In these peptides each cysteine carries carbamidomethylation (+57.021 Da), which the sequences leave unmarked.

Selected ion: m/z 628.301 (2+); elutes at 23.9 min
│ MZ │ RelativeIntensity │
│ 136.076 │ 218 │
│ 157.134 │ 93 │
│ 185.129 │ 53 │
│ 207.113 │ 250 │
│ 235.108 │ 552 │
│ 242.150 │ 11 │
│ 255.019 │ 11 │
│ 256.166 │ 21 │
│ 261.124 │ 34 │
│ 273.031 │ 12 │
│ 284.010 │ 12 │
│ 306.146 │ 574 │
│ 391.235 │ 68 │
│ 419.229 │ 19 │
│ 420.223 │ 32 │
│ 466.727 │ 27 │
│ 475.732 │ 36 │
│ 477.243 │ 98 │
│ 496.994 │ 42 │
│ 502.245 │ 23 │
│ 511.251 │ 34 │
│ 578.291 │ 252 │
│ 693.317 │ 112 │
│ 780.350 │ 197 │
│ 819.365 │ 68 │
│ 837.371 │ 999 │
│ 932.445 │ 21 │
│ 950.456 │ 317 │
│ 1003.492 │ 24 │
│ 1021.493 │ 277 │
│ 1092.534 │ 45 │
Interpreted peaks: y4 420.223, y5 +G 477.243, y6 +T 578.291, y7 +D 693.317, y8 +S 780.350, y9 +G 837.371, y10 +L 950.456, y10++ 475.732, y11 +A 1021.493, y11++ 511.251, y12 +A 1092.534, b2 +YA 235.108, b3 +A 306.146, b4 +L 419.229, y9-H2O 819.365, y10-H2O 932.445, y10-H2O++ 466.727, y11-H2O++ 502.245, a2 207.113, a4 391.235, internal-AL-CO 157.134, internal-AL 185.129, internal-ALG 242.150, internal-AAL 256.166, Imm-Y 136.076
Match: YAALGSDTGGSTR
Reliability: 99%
Modifications: none | Formula: C51H82N16O21 | Monoisotopic mass: 1254.5840 Da | Bond coverage: 9 of 12 | Protein: Glutamyl-tRNA(Gln) amidotransferase subunit A, mitochondrial (QRSL1, Q9H0R6) | Location: 185-197 | Species: Homo sapiens | Observed mass: 1254.587 Da

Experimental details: The biological source of the sample is Homo sapiens. Fragmentation mode: HCD.